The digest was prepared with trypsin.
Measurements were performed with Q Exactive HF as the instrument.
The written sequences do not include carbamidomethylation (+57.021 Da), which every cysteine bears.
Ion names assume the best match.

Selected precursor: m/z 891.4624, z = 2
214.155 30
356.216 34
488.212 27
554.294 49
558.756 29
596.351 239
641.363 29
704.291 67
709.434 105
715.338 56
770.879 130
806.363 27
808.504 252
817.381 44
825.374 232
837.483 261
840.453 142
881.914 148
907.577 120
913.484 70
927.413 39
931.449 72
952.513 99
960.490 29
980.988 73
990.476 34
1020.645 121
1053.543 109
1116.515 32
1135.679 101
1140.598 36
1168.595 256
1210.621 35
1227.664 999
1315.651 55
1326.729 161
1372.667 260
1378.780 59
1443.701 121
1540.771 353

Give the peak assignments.
y5	641.363
y7 +PV	837.483
y8 +D	952.513
y9 +T	1053.543
y10 +D	1168.595
y11 +F	1315.651
y12 +G	1372.667
y13 +A	1443.701
y14 +P	1540.771
y14++	770.879
b9-H2O	927.413
a2	214.155
internal PAGFD	488.212

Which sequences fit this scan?
QLPAGFDTDPVSFLFK (0.99)

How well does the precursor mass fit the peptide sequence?
Since the calculated m/z is 891.4591, the error works out to +3.7 ppm.

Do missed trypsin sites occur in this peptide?
The peptide contains none.

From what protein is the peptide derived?
Bifunctional lysine-specific demethylase and histidyl-hydroxylase (PPAR00522_LOCUS12460, A0A7S0V8B5, Polytomella parva), residues 24 to 39.

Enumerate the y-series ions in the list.
y5, y7, y8, y9, y10, y11, y12, y13 and y14.